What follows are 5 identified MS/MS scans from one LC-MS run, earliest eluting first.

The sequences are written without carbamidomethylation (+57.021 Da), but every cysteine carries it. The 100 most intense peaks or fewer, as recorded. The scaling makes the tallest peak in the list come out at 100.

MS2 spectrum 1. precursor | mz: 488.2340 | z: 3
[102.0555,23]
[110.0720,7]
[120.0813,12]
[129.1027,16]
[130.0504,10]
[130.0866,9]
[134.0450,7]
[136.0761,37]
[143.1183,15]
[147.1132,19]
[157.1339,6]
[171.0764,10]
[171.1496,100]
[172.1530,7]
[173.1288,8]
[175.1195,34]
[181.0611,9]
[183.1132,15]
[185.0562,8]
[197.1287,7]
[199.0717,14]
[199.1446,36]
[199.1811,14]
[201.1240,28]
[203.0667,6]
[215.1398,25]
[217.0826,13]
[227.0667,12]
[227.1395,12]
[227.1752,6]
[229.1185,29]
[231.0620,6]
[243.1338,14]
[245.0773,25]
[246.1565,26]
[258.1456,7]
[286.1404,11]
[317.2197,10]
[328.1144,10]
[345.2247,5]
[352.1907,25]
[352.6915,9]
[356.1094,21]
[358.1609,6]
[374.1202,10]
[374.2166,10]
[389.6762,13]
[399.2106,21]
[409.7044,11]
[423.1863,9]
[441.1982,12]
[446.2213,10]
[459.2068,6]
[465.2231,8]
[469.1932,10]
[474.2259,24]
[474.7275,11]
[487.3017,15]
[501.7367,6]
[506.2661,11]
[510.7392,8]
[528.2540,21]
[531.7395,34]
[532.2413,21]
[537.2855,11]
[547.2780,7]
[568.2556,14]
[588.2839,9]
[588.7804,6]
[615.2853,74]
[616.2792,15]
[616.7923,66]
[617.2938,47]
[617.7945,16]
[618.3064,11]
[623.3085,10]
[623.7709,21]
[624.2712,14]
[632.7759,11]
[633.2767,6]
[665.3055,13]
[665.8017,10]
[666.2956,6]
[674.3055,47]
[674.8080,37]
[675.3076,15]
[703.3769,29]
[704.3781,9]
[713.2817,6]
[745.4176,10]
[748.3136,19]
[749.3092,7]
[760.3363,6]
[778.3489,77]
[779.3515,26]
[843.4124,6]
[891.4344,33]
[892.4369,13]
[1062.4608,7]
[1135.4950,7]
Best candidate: VVEN[Deamidated]EIYSESHR
Probability: 99%
Competing matches: n/a
Monoisotopic mass: 1461.6736 Da | Error: +4.5 ppm | Order taken from the database: S10-H11
Marked peaks:
mz,ion
102.06,imm. E
110.07,imm. H
136.08,imm. Y
171.15,a2
172.15,a2 isotope
175.12,y1
199.14,b2
356.11,internal EN[Deamidated]E-18
358.16,internal N[Deamidated]EI
374.12,internal EN[Deamidated]E
389.68,y6^2
399.21,y3
446.22,y7^2
501.74,y8-18^2
510.74,y8^2
528.25,y4
568.26,y9^2
615.29,y5
623.77,y10-18^2
624.27,y10-18^2 isotope
632.78,y10^2
633.28,y10^2 isotope
760.34,y6-18
778.35,y6
779.35,y6 isotope
891.43,y7
892.44,y7 isotope
1135.50,y9

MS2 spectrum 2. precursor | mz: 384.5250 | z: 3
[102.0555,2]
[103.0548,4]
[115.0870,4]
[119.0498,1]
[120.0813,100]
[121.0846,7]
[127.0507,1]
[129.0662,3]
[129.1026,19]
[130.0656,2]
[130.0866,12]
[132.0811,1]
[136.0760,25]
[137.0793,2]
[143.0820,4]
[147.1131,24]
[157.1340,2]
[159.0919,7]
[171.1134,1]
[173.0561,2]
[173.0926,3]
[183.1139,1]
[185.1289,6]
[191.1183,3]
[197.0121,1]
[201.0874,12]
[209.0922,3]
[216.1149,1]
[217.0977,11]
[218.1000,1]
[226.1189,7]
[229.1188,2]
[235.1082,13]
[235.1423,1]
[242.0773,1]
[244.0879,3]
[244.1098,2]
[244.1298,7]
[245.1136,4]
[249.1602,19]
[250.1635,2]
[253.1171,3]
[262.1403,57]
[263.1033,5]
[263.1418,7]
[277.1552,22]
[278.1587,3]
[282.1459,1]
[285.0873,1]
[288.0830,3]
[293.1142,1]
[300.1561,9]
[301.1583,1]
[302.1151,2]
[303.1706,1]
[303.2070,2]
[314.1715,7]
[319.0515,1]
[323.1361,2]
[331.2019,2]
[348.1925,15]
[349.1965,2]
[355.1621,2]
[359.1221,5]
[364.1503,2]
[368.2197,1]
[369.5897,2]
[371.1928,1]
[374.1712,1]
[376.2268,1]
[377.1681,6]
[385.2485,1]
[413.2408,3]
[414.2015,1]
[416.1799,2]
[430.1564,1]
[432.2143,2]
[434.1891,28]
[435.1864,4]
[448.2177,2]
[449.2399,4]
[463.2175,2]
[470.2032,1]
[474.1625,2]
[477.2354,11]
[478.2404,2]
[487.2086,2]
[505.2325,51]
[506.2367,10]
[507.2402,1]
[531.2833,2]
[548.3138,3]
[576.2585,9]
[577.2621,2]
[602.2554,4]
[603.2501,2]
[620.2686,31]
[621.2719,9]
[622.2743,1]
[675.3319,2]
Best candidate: YLAEVAAGDDK
Probability: 99%
Competing matches: n/a
Monoisotopic mass: 1150.5506 Da | Error: +2.2 ppm | Order taken from the database: Y1-L2
Marked peaks:
mz,ion
102.06,imm. E
115.09,internal AA-28
129.07,internal AG
129.10,y1-18
130.09,y1-17
136.08,imm. Y
137.08,imm. Y isotope
143.08,internal AA
147.11,y1
157.13,internal LA-28
171.11,internal VA
173.06,internal GD
173.09,internal AE-28
185.13,internal LA
201.09,internal AE
229.12,internal EV
244.11,y5-18^2
244.13,y2-18
245.11,y2-17
249.16,a2
250.16,a2 isotope
253.12,y5^2
262.14,y2
263.14,y2 isotope
277.16,b2
278.16,b2 isotope
282.15,internal AEV-18
288.08,internal GDD
300.16,internal AEV
301.16,internal AEV isotope
314.17,internal LAE
348.19,b3
349.20,b3 isotope
359.12,internal AGDD
371.19,internal AEVA
377.17,y3
413.24,internal LAEV
416.18,y4-18
434.19,y4
449.24,a4
477.24,b4
478.24,b4 isotope
576.26,y6
577.26,y6 isotope
675.33,y7

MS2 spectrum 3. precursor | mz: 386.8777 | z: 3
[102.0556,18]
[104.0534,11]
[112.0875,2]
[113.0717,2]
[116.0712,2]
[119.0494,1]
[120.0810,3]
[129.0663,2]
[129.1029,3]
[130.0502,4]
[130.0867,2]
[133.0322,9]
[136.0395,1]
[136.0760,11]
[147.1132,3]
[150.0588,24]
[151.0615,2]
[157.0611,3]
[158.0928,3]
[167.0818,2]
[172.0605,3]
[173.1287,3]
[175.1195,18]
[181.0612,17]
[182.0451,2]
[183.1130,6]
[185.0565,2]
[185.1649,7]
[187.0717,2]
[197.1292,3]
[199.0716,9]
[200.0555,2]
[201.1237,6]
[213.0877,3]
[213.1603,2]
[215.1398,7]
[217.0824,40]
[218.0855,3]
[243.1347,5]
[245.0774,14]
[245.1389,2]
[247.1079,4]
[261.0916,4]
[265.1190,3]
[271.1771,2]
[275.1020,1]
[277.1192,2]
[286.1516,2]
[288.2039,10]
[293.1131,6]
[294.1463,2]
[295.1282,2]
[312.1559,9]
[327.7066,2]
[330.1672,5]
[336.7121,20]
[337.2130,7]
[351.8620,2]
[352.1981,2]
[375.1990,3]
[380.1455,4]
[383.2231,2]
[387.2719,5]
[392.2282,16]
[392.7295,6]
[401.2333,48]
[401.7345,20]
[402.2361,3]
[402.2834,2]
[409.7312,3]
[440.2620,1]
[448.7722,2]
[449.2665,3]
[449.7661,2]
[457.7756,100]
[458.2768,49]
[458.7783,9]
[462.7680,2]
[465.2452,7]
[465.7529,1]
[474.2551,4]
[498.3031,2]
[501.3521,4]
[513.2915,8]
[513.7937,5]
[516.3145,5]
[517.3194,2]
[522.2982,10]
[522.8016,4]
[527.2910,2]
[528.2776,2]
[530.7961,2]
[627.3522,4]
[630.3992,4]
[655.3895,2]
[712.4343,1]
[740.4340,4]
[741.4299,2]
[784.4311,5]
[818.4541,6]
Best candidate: DEIEREVLR
Probability: 99%
Competing matches: n/a
Monoisotopic mass: 1157.6041 Da | Error: +6.2 ppm | Order taken from the database: E6-V7
Marked peaks:
mz,ion
102.06,imm. E
112.09,imm. R-17
158.09,y1-17
175.12,y1
185.16,internal VL-28
213.16,internal VL
215.14,internal EI-28
217.08,a2
218.09,a2 isotope
243.13,internal EI
245.08,b2
271.18,y2-17
286.15,internal ER
288.20,y2
327.71,y5-18^2
330.17,a3
336.71,y5^2
337.21,y5^2 isotope
392.23,y6-18^2
392.73,y6-18^2 isotope
401.23,y6^2
401.73,y6^2 isotope
402.24,y6^2 2nd isotope
448.77,y7-18^2
449.27,y7-17^2
449.77,y7-17^2 isotope
457.78,y7^2
458.28,y7^2 isotope
458.78,y7^2 2nd isotope
498.30,y4-18
513.29,y8-18^2
513.79,y8-18^2 isotope
516.31,y4
517.32,y4 isotope
522.30,y8^2
522.80,y8^2 isotope
528.28,internal EIER
655.39,y5-17
784.43,y6-17

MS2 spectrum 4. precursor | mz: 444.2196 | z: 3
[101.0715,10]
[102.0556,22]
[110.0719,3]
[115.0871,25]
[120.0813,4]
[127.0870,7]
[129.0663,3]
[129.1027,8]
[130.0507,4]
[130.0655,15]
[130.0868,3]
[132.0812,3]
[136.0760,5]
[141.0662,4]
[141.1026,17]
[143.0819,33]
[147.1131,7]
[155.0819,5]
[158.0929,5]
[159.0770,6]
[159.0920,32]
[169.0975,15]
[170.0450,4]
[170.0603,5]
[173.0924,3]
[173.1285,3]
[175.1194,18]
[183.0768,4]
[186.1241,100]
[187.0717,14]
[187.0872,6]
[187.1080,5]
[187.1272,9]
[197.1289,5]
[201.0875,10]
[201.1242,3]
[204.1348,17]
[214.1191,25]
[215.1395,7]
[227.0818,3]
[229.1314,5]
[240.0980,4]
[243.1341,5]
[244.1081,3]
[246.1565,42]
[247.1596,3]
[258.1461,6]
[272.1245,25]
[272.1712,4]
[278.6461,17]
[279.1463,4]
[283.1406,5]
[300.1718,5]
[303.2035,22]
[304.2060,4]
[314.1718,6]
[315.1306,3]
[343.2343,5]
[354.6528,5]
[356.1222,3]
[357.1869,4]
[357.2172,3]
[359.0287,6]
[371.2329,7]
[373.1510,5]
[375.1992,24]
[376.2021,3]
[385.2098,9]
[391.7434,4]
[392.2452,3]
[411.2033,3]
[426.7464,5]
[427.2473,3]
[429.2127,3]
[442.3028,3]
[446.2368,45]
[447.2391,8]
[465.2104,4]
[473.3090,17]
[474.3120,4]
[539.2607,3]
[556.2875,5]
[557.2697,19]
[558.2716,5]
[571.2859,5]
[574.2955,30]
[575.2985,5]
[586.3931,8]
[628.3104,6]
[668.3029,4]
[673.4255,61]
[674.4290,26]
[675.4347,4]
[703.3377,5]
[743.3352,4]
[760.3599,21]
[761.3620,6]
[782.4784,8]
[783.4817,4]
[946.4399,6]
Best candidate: AAELWGEQAEAR
Probability: 99%
Competing matches: n/a
Monoisotopic mass: 1329.6313 Da | Error: +4.2 ppm | Order taken from the database: none
Marked peaks:
mz,ion
101.07,imm. Q
102.06,imm. E
115.09,a2
143.08,b2
158.09,y1-17
159.09,imm. W
175.12,y1
229.13,y2-17
246.16,y2
247.16,y2 isotope
272.12,b3
278.65,y5-18^2
279.15,y5-18^2 isotope
314.17,internal AEL
315.13,internal GEQ
357.19,y3-18
373.15,internal WGE
375.20,y3
376.20,y3 isotope
385.21,b4
429.21,y4-17
446.24,y4
447.24,y4 isotope
465.21,y8-17^2
556.29,y5-18
557.27,y5-17
558.27,y5-17 isotope
571.29,b5
574.30,y5
575.30,y5 isotope
628.31,b6
703.34,y6
743.34,y7-17
760.36,y7
761.36,y7 isotope
946.44,y8

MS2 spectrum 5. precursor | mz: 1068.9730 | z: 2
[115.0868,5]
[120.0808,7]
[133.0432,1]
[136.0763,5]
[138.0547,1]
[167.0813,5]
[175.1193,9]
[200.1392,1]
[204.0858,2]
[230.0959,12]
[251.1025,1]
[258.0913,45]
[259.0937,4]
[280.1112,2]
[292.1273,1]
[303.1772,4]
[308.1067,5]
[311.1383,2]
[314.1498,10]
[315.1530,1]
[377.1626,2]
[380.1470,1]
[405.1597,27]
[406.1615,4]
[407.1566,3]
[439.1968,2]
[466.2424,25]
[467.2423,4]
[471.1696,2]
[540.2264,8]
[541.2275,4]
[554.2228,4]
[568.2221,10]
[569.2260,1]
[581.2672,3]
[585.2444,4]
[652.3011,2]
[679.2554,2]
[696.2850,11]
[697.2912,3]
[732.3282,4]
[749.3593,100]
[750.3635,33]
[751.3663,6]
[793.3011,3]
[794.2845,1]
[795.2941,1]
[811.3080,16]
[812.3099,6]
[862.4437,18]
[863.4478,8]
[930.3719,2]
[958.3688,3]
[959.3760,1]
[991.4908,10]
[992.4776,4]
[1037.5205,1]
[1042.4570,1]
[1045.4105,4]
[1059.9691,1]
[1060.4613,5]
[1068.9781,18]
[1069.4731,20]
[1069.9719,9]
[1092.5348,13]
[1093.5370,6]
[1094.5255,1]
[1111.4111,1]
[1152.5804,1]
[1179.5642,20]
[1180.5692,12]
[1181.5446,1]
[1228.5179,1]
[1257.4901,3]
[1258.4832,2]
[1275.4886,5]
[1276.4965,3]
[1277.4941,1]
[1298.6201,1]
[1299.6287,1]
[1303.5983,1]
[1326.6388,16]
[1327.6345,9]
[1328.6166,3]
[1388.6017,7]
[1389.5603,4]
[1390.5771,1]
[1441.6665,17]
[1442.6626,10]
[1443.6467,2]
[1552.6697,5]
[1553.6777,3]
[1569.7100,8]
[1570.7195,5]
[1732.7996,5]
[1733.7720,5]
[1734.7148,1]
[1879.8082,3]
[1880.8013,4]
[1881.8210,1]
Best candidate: PCFYQDFSTEIPADYQR
Probability: 99%
Competing matches: n/a
Monoisotopic mass: 2135.9259 Da | Error: +2.6 ppm | Order taken from the database: P1-C2
Marked peaks:
mz,ion
120.08,imm. F
133.04,imm. C(cam)
136.08,imm. Y
175.12,y1
230.10,a2
258.09,b2
259.09,b2 isotope
280.11,internal CF-28
292.13,internal YQ
303.18,y2
308.11,internal CF
311.14,internal FY
377.16,a3
405.16,b3
406.16,b3 isotope
407.16,internal YQD
439.20,internal FYQ
466.24,y3
467.24,y3 isotope
471.17,internal CFY
540.23,a4
541.23,a4 isotope
554.22,internal FYQD
568.22,b4
569.23,b4 isotope
581.27,y4
652.30,y5
679.26,b5-17
696.29,b5
697.29,b5 isotope
732.33,y6-17
749.36,y6
750.36,y6 isotope
751.37,y6 2nd isotope
793.30,b6-18
794.28,b6-17
795.29,b6-17 isotope
811.31,b6
812.31,b6 isotope
862.44,y7
863.45,y7 isotope
958.37,b7
959.38,b7 isotope
991.49,y8
1045.41,b8
1059.97,parent-18^2
1060.46,parent-17^2
1068.98,parent^2
1069.47,parent^2 isotope
1069.97,parent^2 2nd isotope
1092.53,y9
1093.54,y9 isotope
1179.56,y10
1180.57,y10 isotope
1257.49,b10-18
1258.48,b10-18 isotope
1275.49,b10
1276.50,b10 isotope
1277.49,b10 2nd isotope
1326.64,y11
1327.63,y11 isotope
1388.60,b11
1441.67,y12
1442.66,y12 isotope
1552.67,y13-17
1553.68,y13-17 isotope
1569.71,y13
1570.72,y13 isotope
1732.80,y14

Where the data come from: The sample derives from Homo sapiens. Recorded for this sample: material: colorectal tissue, microdissected cells (FFPE); clinical group: adenoma. Digest: trypsin. These are HCD spectra.